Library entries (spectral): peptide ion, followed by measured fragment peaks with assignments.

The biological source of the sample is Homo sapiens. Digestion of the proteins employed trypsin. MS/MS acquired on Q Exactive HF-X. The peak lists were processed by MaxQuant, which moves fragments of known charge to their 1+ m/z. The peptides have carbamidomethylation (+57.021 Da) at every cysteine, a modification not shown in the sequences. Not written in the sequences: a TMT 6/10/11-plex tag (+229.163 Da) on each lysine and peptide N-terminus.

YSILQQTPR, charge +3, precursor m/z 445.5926
100.076	3	?
101.071	10	imm(Q)
102.055	3	?
110.071	7	?
115.086	2	?
120.081	4	?
141.113	6	?
142.097	7	?
156.102	2	?
158.092	3	y1-NH3
167.055	2	?
167.154	2	?
175.119	12	y1
195.149	4	?
212.103	2	?
212.176	12	?
213.152	5	?
213.161	3	?
230.170	19	whole tag
237.171	7	?
239.114	2	?
240.098	4	?
240.144	4	?
248.180	5	?
255.145	16	y2-NH3
255.181	3	?
269.186	10	?
272.171	12	y2
329.193	3	?
356.192	2	y3-NH3
359.029	2	?
359.213	3	?
360.028	7	?
365.238	3	a1
367.270	35	?
373.219	5	y3
376.275	10	?
393.233	14	b1
409.292	100	?
427.302	73	?
447.312	5	?
452.271	6	a2
457.251	2	?
462.255	8	b2-H2O
480.266	52	b2
483.266	4	y4-H2O
484.250	3	y4-NH3
501.277	18	y4
506.318	2	?
513.334	2	?
565.355	16	a3
575.339	6	b3-H2O
593.350	37	b3
611.325	6	y5-H2O
611.371	2	?
612.309	11	y5-NH3
629.336	16	y5
635.363	2	?
646.323	3	?
706.434	7	b4
742.420	2	y6
890.607	4	?
1178.700	4	?
1334.822	5	?
Est. probability: 99%

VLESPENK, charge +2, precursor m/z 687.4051
110.071	2	?
136.076	1	?
157.097	1	?
173.150	4	?
175.119	4	?
176.160	2	?
176.166	1	?
186.153	2	?
188.160	2	?
213.142	2	?
213.151	8	?
227.103	2	?
229.167	1	?
230.170	68	whole tag
248.181	1	?
301.243	15	a1
313.244	2	?
328.255	1	?
329.238	26	b1
330.271	2	?
358.229	2	?
376.276	13	y1
442.323	12	b2
473.293	2	y2-NH3
475.345	3	?
490.320	10	y2
529.816	1	?
543.372	4	a3
559.290	3	?
562.295	1	?
571.366	20	b3
600.353	3	?
619.363	2	y3
630.402	3	a4
644.413	1	?
658.398	16	b4
672.398	1	?
716.416	22	y4
803.447	14	y5
884.495	4	b6
914.482	1	y6-H2O
932.490	9	y6
998.537	2	b7
999.523	2	?
1016.544	2	?
1045.573	17	y7
1144.644	5	?
1198.654	3	?
1201.664	2	?
1215.680	18	?
1218.685	25	?
1355.796	3	?
1373.808	100	precursor
Est. probability: 99%

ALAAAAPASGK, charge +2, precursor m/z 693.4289
110.071	7	?
112.087	4	?
136.076	3	?
158.092	6	?
173.150	7	?
175.119	30	?
176.160	3	?
186.153	4	?
188.160	4	?
210.025	3	?
230.170	81	whole tag
253.001	4	?
255.145	6	?
264.094	4	?
272.172	4	?
273.212	8	a1
287.192	5	?
301.207	27	b1
301.243	13	?
329.238	20	?
331.209	60	?
335.131	3	?
358.229	3	?
371.241	9	?
372.281	8	?
376.276	14	y1
386.296	5	a2
400.276	26	?
414.291	23	b2
425.214	8	?
428.178	3	?
428.225	3	?
429.209	3	?
433.297	9	y2
442.241	3	?
446.236	13	?
471.314	7	?
485.329	26	b3
520.329	11	y3
528.335	9	?
534.299	4	?
556.365	29	b4
559.320	21	?
627.403	35	b5
660.367	12	?
688.419	63	y5
698.440	31	b6
759.456	16	y6
827.446	16	?
830.493	11	y7
879.495	3	?
901.530	12	y8
972.568	12	y9
986.490	9	?
1015.463	8	?
1055.557	9	?
1057.527	6	?
1085.650	6	y10
1165.611	25	?
1228.724	11	?
1229.647	6	?
1231.733	13	?
1321.732	90	?
1385.851	100	precursor
Est. probability: 99%

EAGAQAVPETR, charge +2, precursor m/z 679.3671
101.071	2	imm(Q)
110.071	18	?
112.087	2	imm(R-NH3)
136.076	3	?
158.093	3	y1-NH3
175.119	16	y1
199.108	2	?
210.025	8	?
212.022	1	?
213.829	5	?
220.108	1	?
221.140	2	?
227.103	5	?
230.170	28	whole tag
232.141	2	?
248.181	2	?
249.135	3	?
259.140	4	y2-NH3
262.184	10	?
276.167	28	y2
328.150	2	internal PET
331.218	7	a1
343.687	2	?
359.213	12	b1
376.276	7	?
402.256	1	a2
430.250	5	b2
447.313	7	?
456.177	5	?
463.307	2	?
468.796	1	?
485.235	9	y4-NH3
487.272	3	b3
502.262	10	y4
548.188	2	?
558.309	6	b4
576.356	3	?
635.357	2	?
651.375	4	?
657.252	3	?
658.370	2	a5
672.367	2	y6
673.409	28	?
685.246	2	?
686.367	12	b5
689.403	5	?
729.409	2	a6
731.414	3	?
757.405	22	b6
792.457	3	?
828.476	2	a7
832.461	2	?
856.473	14	b7
871.463	1	y8
928.484	4	y9
937.586	2	?
999.523	9	y10
1082.562	2	b9
1128.566	4	?
1183.585	2	?
1201.606	38	?
1339.704	4	?
1357.729	100	precursor
1613.839	2	?
Est. probability: 99%

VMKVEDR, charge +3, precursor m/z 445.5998
102.055	3	imm(E)
110.071	12	?
112.087	7	imm(R-NH3)
115.087	3	?
116.071	4	?
120.081	4	?
136.076	9	?
158.092	8	y1-NH3
167.055	2	?
173.150	3	?
175.119	58	y1
176.160	3	?
188.160	3	?
213.637	3	?
213.664	7	?
230.170	51	whole tag
232.141	3	?
248.181	3	?
273.119	4	y2-NH3
290.146	23	y2
301.243	4	a1
317.201	2	?
329.238	5	b1
330.270	2	?
343.254	2	?
359.028	3	?
360.028	10	?
376.275	9	?
386.260	2	?
426.266	2	?
454.261	3	?
460.279	3	b2
477.303	2	?
532.264	3	?
548.324	3	?
561.360	5	?
580.321	2	?
661.410	5	?
732.445	7	?
734.448	5	?
735.454	12	?
785.492	4	?
789.542	4	a3
817.536	14	b3
885.561	3	?
888.519	5	?
888.612	8	a4
890.571	59	?
916.604	9	b4
1003.550	6	?
1006.555	12	y6
1017.653	5	a5
1018.533	5	?
1020.525	2	?
1022.537	6	?
1024.554	4	?
1026.550	7	?
1045.648	15	b5
1088.688	3	?
1105.625	8	?
1160.678	19	b6
1162.642	6	?
1178.663	90	?
1334.787	100	precursor
Est. probability: 99%